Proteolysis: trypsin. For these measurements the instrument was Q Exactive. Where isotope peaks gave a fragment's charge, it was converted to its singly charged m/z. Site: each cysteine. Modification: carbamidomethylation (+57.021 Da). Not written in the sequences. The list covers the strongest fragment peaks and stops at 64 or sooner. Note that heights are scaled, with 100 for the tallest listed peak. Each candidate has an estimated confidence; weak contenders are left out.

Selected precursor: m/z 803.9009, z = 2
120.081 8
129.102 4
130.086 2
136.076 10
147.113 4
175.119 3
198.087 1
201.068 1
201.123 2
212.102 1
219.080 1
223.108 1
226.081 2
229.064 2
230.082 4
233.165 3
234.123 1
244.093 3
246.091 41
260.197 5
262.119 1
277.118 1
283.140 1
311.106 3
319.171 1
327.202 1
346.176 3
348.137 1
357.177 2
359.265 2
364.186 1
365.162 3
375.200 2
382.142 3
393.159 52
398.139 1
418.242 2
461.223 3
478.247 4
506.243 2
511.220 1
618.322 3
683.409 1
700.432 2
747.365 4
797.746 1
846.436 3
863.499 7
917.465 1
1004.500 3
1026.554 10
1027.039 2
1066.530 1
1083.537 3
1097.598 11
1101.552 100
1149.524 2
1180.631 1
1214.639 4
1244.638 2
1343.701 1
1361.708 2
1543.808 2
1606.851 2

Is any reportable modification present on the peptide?
The answer is no.

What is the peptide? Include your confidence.
  MNFIPSAVEAEVGSR | 99%

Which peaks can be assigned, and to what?
  120.081 immonium F
  175.119 y1
  229.064 b2-NH3
  234.123 int. NF-CO
  246.091 b2
  262.119 int. NF
  319.171 y3
  357.177 int. AEVG
  365.162 a3
  375.200 int. NFI
  393.159 b3
  418.242 y4
  478.247 a4
  506.243 b4
  618.322 y6
  747.365 y7
  846.436 y8
  917.465 y9
  1004.500 y10
  1083.537 y11-H2O
  1101.552 y11
  1214.639 y12
  1343.701 y13-H2O
  1361.708 y13

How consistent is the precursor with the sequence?
Calculation gives m/z 803.8983, hence an error of +3.2 ppm.

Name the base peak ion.
For m/z 1101.552, the assignment is y11: the last 11 residues (PSAVEAEVGSR), charge 1+.

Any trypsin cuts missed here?
No missed sites.